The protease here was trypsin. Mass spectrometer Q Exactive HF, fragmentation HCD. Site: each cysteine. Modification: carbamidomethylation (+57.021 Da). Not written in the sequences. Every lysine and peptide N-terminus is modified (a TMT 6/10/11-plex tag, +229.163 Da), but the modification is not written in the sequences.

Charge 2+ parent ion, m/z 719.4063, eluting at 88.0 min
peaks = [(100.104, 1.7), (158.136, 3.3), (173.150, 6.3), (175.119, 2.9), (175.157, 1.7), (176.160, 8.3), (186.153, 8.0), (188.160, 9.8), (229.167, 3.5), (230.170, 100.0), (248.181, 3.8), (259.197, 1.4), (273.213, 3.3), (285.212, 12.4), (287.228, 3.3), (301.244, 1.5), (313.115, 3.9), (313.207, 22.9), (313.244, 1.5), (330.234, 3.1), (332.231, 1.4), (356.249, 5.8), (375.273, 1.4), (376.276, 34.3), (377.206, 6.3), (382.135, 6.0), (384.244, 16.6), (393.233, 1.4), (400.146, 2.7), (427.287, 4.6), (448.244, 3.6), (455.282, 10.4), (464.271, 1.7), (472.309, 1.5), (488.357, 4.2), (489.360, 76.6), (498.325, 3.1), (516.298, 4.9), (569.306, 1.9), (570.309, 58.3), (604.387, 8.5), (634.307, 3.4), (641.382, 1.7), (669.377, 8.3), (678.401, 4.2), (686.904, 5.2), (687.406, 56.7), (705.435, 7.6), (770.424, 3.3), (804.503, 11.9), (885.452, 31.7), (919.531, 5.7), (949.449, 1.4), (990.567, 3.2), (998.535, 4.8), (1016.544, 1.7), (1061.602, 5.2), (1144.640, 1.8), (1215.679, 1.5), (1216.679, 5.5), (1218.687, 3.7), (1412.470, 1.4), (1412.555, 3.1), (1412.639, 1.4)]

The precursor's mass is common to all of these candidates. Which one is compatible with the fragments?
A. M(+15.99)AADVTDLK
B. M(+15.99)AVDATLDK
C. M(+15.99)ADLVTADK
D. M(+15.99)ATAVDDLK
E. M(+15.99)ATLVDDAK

A, namely M(+15.99)AADVTDLK. Matches (b and y ions) = 12 for A, 7 for B, 5 for C, 8 for D and 5 for E.

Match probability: 0.99
Assignments: 230.170 is whole tag | 376.276 is y_1 | 377.206 is b_1 | 384.244 is b_2-CH4SO | 448.244 is b_2 | 455.282 is b_3-CH4SO | 489.360 is y_2 | 570.309 is b_4-CH4SO | 604.387 is y_3 | 634.307 is b_4 | 669.377 is b_5-CH4SO | 687.406 is precursor-CH4SO 2+ | 705.435 is y_4 | 770.424 is b_6-CH4SO | 804.503 is y_5 | 885.452 is b_7-CH4SO | 919.531 is y_6 | 949.449 is b_7 | 990.567 is y_7 | 998.535 is b_8-CH4SO | 1061.602 is y_8